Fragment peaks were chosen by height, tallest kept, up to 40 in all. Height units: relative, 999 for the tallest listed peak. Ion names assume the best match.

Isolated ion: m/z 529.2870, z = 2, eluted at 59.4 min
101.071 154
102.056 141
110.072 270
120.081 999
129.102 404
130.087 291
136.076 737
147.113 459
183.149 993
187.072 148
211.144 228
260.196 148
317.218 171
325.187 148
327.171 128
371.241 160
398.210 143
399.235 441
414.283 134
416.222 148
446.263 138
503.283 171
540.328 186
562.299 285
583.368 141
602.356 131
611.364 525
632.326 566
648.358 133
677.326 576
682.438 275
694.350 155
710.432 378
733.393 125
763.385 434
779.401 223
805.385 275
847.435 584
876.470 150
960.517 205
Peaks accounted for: 147.113 (y1 +K); 503.283 (y4 +NLE); 602.356 (y5 +V); 733.393 (y6 +M); 847.435 (y7 +N); 960.517 (y8 +I); 211.144 (b2 +PI); 325.187 (b3 +N); 129.102 (y1-H2O); 130.087 (y1-NH3); 183.149 (a2); 102.056 (imm. E)
Likeliest peptide: PINMVNLEK (0.90)
Modifications: none
Molecular formula: C46H80N12O14S
Calculated monoisotopic mass: 1056.5638 Da
Intensity explained: 32%
Bonds covered: 6 of 8
Protein: Exostosin-like 2 (Extl2, Q9ES89)
Protein's organism: Mus musculus
Stretches of unproven order: N6-E8

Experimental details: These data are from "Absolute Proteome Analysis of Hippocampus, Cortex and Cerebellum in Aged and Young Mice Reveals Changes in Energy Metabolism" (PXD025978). The sample was sourced from Mus musculus. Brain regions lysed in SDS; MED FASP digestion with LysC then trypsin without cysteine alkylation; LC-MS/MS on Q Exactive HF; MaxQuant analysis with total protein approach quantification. Digestion was done with trypsin. Fragmentation by HCD; spectra measured on Q Exactive HF.